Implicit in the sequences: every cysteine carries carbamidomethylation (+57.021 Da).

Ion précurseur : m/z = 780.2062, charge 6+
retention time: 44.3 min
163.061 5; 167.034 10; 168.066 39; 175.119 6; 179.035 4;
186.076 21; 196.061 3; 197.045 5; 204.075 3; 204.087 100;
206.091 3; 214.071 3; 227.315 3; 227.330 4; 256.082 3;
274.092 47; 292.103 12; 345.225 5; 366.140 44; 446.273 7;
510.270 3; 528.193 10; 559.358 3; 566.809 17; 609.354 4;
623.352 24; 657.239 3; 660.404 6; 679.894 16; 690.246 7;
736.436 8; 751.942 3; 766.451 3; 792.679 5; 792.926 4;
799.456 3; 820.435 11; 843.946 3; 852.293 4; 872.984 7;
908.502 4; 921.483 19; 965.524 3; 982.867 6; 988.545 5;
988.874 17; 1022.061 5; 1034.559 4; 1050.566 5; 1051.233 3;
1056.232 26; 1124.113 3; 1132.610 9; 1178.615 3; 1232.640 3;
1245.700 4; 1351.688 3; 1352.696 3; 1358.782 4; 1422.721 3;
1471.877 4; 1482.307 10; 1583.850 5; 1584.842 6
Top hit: LSLHRPALEDLLLGSEAN(+1710.60)LTCTLTGLR picked at isotope +2, strong, 90%
Molecular formula: C193H325N41O89S | Monoisotopic mass: 4673.1886 Da | Matched intensity: 80% | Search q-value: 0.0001 | Neutral mass: 4675.194 Da (M+2 peak) | Order not shown by the fragments: L1-D10, G14-E16, G25-L26
Annotation: y1 = 175.119 | y3 = 345.225 | y4 = 446.273 | y5 = 559.358 | y6 = 660.404 | y7 = 820.435 | y8 = 921.483 | y9 = 1034.559 | b10 = 1132.610 | b10 2+ = 566.809 | b11 = 1245.700 | b11 2+ = 623.352 | b12 = 1358.782 | b12 2+ = 679.894 | b13 2+ = 736.436 | b16 2+ = 872.984 | b17 2+ = 908.502 | b18 2+ = 965.524 | b19 2+ = 1022.061 | b15-H2O 2+ = 799.456 | oxonium HexNAc-2H2O = 168.066 | oxonium HexNAc-H2O = 186.076 | oxonium HexNAc = 204.087 | oxonium NeuAc-H2O = 274.092 | oxonium NeuAc = 292.103 | oxonium HexHexNAc = 366.140 | oxonium Hex2HexNAc = 528.193 | oxonium HexHexNAcNeuAc = 657.239 | Y0 3+ = 988.545 | Y1 3+ = 1056.232 | Y0 2+ = 1482.307 | Y1 2+ = 1583.850 | Y0 3+ isotope = 988.874

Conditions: Experimental condition: material: plasma. Protein cleavage by trypsin. The spectra were recorded with HCD fragmentation.